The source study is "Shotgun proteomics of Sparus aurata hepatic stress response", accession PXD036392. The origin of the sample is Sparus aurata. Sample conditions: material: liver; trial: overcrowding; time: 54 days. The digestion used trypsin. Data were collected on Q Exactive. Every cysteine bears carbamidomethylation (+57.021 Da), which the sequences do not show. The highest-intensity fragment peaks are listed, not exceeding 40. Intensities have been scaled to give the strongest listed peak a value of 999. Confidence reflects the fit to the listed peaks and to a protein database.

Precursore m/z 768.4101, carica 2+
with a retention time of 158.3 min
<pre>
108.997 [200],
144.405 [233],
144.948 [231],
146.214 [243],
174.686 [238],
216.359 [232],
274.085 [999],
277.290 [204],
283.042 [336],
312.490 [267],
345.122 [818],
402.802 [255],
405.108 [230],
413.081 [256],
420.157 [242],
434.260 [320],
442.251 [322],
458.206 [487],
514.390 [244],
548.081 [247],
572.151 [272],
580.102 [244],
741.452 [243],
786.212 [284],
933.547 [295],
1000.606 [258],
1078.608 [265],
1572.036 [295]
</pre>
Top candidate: [Formyl]-MNAIFEIIAASVTK (prob. 0.40)
Measured neutral mass: 1534.806 Da
What each peak is: b2 (274.085) | b3 (345.122) | y4 (434.260) | b4 (458.206) | y10 (1078.608)